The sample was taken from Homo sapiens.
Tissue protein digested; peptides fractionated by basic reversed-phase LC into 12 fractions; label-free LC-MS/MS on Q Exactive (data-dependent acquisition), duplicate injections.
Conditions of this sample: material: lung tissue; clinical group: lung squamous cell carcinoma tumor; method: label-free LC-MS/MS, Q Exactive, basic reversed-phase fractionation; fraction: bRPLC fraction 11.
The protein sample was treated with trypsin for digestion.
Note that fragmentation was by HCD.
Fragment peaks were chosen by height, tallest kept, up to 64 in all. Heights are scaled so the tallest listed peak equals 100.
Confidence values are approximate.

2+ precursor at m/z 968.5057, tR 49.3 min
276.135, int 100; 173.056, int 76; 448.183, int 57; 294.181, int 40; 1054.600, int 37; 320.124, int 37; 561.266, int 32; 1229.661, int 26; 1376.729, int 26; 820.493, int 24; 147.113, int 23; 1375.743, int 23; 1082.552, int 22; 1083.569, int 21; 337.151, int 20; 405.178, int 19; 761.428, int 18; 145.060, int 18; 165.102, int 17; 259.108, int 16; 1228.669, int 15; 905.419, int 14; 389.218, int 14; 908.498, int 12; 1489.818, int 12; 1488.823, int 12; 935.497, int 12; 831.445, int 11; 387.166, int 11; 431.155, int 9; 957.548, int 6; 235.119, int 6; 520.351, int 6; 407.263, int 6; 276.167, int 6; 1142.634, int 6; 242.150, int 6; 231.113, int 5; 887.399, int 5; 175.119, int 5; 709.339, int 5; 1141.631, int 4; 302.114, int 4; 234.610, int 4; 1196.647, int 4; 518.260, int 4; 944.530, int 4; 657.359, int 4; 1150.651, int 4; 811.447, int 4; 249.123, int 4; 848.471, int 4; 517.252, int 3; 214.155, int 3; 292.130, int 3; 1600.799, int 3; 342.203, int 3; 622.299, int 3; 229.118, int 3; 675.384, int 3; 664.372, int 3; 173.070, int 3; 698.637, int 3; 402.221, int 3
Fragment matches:
* 147.113 = y1 +K
* 294.181 = y2 +F
* 407.263 = y3 +L
* 520.351 = y4 +L
* 820.493 = y7 +GKD
* 957.548 = y8 +H
* 1054.600 = y9 +P
* 1141.631 = y10 +S
* 1228.669 = y11 +S
* 1375.743 = y12 +F
* 1488.823 = y13 +L
* 173.056 = b1 +(+43.01)-E
* 320.124 = b2 +F
* 448.183 = b3 +Q
* 561.266 = b4 +L
* 302.114 = b2-H2O
* 431.155 = b3-NH3
* 145.060 = a1
* 292.130 = a2
* 214.155 = internal QL-CO
* 229.118 = internal DL
* 235.119 = internal PH
* 242.150 = internal QL
* 276.135 = internal FQ
* 342.203 = internal DLL
* 389.218 = internal FQL
* 1142.634 = y10 isotope
* 1489.818 = y13 isotope
Suggested sequence: (+43.01)-EFQLFSSPHGKDLLFK
How sure: 99%
Other possibilities: none close
Mods: carbamylation on the N-terminus
Formula: C91H134N22O25
Calculated mass: 1934.9890 Da
Precursor error: +4.0 ppm
Bonds covered: 13 of 15
Species: Homo sapiens